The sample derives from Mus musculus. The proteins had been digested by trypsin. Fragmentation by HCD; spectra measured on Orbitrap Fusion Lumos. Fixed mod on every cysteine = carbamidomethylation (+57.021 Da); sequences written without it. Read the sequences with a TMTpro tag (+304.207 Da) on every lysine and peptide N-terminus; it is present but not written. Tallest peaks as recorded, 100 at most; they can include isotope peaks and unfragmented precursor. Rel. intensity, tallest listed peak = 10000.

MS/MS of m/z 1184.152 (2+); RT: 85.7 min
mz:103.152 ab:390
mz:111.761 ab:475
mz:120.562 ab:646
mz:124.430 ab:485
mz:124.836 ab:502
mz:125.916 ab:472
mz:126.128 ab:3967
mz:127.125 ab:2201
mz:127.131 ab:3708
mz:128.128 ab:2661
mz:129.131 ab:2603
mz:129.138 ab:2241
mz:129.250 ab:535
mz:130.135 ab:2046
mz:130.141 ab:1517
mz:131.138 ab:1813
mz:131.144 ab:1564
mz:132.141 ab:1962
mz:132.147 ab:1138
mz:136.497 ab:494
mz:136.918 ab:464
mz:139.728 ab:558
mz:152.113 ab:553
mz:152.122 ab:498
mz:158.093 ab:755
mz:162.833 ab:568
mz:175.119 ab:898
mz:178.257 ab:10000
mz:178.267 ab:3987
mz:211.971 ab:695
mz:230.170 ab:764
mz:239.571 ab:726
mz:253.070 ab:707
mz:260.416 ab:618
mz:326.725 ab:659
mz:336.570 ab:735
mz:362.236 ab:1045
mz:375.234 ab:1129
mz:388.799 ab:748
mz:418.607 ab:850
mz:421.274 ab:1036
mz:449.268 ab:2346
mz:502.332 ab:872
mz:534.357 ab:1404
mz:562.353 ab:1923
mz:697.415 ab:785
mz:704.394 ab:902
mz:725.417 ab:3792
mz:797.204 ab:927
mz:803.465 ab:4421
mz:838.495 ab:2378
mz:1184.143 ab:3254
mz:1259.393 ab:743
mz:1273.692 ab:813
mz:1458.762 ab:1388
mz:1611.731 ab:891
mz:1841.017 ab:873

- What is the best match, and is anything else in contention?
  GSIYLAGQNLQDVSLESLR
Confidence: 99%

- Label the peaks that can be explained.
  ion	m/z
reporter ion	126.128
reporter ion	127.125
reporter ion	127.131
reporter ion	128.128
reporter ion	129.131
reporter ion	129.138
reporter ion	130.135
reporter ion	130.141
reporter ion	131.138
reporter ion	131.144
reporter ion	132.141
reporter ion	132.147
y1-NH3	158.093
y1	175.119
b1	362.236
y3	375.234
a2	421.274
b2	449.268
a3	534.357
b3	562.353
y6	704.394
b4	725.417
y7	803.465
b5	838.495
prec++	1184.143
y13	1458.762

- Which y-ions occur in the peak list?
  y1, y3, y6, y7 and y13.

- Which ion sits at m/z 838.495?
  The ion observed at m/z 838.495 is b5. It represents the first 5 residues (GSIYL), charge 1+.

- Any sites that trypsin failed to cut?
  Missed cleavages: none.

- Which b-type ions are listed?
  b1, b2, b3, b4 and b5.